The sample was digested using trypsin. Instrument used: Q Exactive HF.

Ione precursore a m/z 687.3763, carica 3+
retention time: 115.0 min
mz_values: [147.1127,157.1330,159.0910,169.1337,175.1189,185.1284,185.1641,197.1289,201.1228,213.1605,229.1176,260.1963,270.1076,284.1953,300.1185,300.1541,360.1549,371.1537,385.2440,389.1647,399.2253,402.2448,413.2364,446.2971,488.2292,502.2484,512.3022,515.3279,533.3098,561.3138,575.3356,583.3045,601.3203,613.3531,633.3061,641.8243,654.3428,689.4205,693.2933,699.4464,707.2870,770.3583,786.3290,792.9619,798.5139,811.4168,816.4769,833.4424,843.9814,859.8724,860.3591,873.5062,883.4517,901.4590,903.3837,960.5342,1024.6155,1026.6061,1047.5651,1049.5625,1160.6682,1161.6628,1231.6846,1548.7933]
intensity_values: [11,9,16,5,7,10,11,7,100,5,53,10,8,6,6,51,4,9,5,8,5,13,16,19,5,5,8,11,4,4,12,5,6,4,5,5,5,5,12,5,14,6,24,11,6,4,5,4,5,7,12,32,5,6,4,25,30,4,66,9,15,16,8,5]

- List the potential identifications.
  DIALVTDTAISSGQLESVIK (0.99)

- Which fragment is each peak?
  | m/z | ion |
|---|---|
| 147.1127 | y1 |
| 157.1330 | internal-IA-CO |
| 185.1284 | internal-IA |
| 185.1641 | internal-LV-CO |
| 201.1228 | a2 |
| 213.1605 | internal-LV |
| 229.1176 | b2 |
| 260.1963 | y2 |
| 284.1953 | internal-ALV |
| 300.1541 | b3 |
| 385.2440 | a4 |
| 389.1647 | internal-TDTA |
| 413.2364 | b4 |
| 446.2971 | y4 |
| 512.3022 | b5 |
| 575.3356 | y5 |
| 613.3531 | b6 |
| 811.4168 | b8-H2O |
| 816.4769 | y7 |
| 873.5062 | y8 |
| 960.5342 | y9 |
| 1047.5651 | y10 |
| 1231.6846 | y12 |
| 1548.7933 | y15 |